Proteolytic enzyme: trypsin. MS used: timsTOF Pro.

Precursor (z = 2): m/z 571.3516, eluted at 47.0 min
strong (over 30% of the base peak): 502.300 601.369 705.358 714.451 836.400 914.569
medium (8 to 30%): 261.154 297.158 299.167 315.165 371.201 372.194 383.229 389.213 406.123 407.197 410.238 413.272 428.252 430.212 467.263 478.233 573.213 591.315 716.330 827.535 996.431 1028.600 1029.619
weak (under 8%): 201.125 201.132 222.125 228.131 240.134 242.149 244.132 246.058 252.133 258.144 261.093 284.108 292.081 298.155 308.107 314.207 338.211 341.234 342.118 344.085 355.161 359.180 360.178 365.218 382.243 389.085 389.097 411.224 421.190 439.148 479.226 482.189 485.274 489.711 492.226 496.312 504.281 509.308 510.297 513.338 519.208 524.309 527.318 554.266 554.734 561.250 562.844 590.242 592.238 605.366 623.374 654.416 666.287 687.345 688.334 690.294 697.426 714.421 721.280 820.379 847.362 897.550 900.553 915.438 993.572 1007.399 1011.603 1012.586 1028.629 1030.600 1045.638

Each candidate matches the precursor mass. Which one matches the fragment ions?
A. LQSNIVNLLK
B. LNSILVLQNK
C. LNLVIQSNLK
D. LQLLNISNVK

The answer is B, LNSILVLQNK.

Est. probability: 0.99
Matched peaks:
- 201.125: internal-SI
- 228.131: b2
- 242.149: internal-LQ
- 244.132: y2-NH3
- 261.154: y2
- 297.158: b3-H2O
- 314.207: internal-SIL
- 315.165: b3
- 371.201: y3-H2O
- 372.194: y3-NH3
- 389.213: y3
- 410.238: b4-H2O
- 411.224: b4-NH3
- 413.272: internal-SILV
- 428.252: b4
- 485.274: y4-NH3
- 502.300: y4
- 524.309: b5-NH3
- 562.844: prec-NH3^2+
- 601.369: y5
- 623.374: b6-NH3
- 697.426: y6-NH3
- 714.451: y6
- 827.535: y7
- 897.550: y8-NH3
- 914.569: y8
- 1011.603: y9-NH3
- 1028.600: y9
Likely interfering peptide: FC[+57.0215]MNLAMEK, 2+, precursor 572.25. Ions: b2 308.107, y3 407.197, b3 439.148, y4 478.233, y5 591.315, y6 705.358, y7 836.400, y8 996.431